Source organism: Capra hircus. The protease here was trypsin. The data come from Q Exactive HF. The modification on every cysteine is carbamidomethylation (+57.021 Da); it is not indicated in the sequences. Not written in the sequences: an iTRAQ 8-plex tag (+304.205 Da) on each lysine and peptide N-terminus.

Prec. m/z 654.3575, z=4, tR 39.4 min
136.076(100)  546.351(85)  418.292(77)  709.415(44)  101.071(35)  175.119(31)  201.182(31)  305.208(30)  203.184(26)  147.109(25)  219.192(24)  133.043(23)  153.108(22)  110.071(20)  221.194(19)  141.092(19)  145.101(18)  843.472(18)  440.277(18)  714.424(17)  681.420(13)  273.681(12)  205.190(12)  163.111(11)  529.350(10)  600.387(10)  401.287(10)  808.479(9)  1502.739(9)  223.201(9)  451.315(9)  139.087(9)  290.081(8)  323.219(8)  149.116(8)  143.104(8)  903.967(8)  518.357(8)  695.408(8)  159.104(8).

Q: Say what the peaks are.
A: 175.119 -> y1 +R; 401.287 -> y3 +LI; 529.350 -> y4 +Q; 600.387 -> y5 +A; 714.424 -> y6 +N; 843.472 -> y7 +E; 695.408 -> y9^2+ +NK; 903.967 -> y12^2+ +CEQ; 418.292 -> b1 +I; 546.351 -> b2 +Q; 709.415 -> b3 +Y; 808.479 -> b4 +V; 518.357 -> a2; 681.420 -> a3; 290.081 -> internal CE; 101.071 -> imm(Q); 133.043 -> imm(C(cam)); 136.076 -> imm(Y)

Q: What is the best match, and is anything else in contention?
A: IQYVCEQNKENAQLIR
Confidence in the match: 99%
Not ruled out: none found

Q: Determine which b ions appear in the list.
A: b1, b2, b3 and b4.

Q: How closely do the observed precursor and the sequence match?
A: The computed m/z is 654.3612; the error is therefore -5.7 ppm.

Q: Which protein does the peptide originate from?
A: Guanine nucleotide-binding protein subunit alpha (GNA14, A0A8C2NWQ0), residues 95 to 110.